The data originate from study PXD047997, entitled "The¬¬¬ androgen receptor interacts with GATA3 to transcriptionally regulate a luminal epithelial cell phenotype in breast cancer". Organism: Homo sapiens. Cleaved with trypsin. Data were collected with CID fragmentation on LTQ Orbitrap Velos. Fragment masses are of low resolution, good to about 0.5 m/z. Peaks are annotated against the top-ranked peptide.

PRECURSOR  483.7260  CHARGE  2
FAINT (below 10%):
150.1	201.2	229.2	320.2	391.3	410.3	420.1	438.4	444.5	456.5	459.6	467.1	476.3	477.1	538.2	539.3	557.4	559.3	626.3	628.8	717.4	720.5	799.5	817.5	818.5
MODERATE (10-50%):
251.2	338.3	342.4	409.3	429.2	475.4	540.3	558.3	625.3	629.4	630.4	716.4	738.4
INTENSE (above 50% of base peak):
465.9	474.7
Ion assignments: {"150.1": "y1", "251.2": "y2", "338.3": "y3", "409.3": "y4", "538.2": "y5", "625.3": "y6", "738.4": "y7", "229.2": "b2", "342.4": "b3", "429.2": "b4", "558.3": "b5", "629.4": "b6", "716.4": "b7", "817.5": "b8", "320.2": "y3-H2O", "391.3": "y4-H2O", "720.5": "y7-H2O", "540.3": "b5-H2O", "799.5": "b8-H2O", "201.2": "a2", "474.7": "prec-H2O^2", "410.3": "y4 M+1", "559.3": "b5 M+1", "626.3": "y6 M+1", "630.4": "b6 M+1"}
Match: DILSEASTM (confident)
Modified residues: none; Precursor mass error: -0.1 ppm; From protein: Androgen receptor (AR, P10275); Residues: 183-191; Organism: Homo sapiens; Specificity: one end was not made by the enzyme